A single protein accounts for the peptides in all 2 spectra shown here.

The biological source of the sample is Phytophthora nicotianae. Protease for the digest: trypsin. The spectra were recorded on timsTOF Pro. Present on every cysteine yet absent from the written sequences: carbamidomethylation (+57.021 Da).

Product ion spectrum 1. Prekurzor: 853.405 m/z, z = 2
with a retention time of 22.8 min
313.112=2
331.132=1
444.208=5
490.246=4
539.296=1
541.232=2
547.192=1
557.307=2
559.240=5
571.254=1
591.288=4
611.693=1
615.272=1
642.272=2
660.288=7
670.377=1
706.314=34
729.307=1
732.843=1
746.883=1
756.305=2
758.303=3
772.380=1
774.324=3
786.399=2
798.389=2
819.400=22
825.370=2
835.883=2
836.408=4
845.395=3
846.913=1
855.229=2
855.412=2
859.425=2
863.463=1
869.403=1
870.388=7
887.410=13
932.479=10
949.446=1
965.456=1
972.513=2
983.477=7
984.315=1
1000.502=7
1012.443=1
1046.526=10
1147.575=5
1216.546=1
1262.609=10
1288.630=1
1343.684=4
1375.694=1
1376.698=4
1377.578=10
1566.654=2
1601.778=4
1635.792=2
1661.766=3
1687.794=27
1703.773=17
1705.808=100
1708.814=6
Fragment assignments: 490.246 (y4), 591.288 (y5), 706.314 (y6), 819.400 (y7), 932.479 (y8), 1046.526 (y9), 1147.575 (y10), 1262.609 (y11), 1375.694 (y12), 444.208 (b4), 559.240 (b5), 660.288 (b6), 774.324 (b7), 887.410 (b8), 1000.502 (b9), 313.112 (b3-H2O), 541.232 (b5-H2O), 642.272 (b6-H2O), 756.305 (b7-H2O), 869.403 (b8-H2O), 870.388 (b8-NH3), 983.477 (b9-NH3), 859.425 (a8), 1705.808 (precursor)
First choice: NTDIDTNLIN[+0.9840]TNSNR
ID confidence: secure, 98%

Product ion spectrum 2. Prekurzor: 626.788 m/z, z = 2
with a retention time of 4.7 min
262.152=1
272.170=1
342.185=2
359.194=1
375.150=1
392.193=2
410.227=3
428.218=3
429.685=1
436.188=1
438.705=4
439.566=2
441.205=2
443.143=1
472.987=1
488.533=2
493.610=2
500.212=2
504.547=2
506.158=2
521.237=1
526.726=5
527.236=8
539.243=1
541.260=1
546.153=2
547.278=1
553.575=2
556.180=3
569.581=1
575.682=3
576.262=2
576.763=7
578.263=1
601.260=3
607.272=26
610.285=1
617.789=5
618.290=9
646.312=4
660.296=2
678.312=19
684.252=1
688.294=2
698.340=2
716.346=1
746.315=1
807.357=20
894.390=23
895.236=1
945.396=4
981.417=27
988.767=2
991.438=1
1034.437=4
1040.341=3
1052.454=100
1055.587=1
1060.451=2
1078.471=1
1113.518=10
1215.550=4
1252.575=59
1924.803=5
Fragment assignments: 262.152 (y2), 607.272 (y5), 678.312 (y6), 807.357 (y7), 894.390 (y8), 981.417 (y9), 1052.454 (y10), 526.726 (y10(2+)), 576.262 (y11(2+)), 359.194 (b4), 646.312 (b7), 991.438 (b10), 1078.471 (b11), 660.296 (y6-H2O), 1034.437 (y10-H2O), 428.218 (b5-H2O), 1060.451 (b11-H2O), 617.789 (precursor-H2O(2+)), 1252.575 (precursor)
First choice: TVASSEASEESR
ID confidence: secure, 99%

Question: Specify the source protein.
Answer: Uncharacterized protein (AM588_10001243, W2KKM9).

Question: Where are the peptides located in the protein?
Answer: TVASSEASEESR (81-92), NTDIDTNLINTNSNR (205-219).

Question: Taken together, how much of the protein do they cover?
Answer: They cover 5% of the protein, 27 of its 542 residues.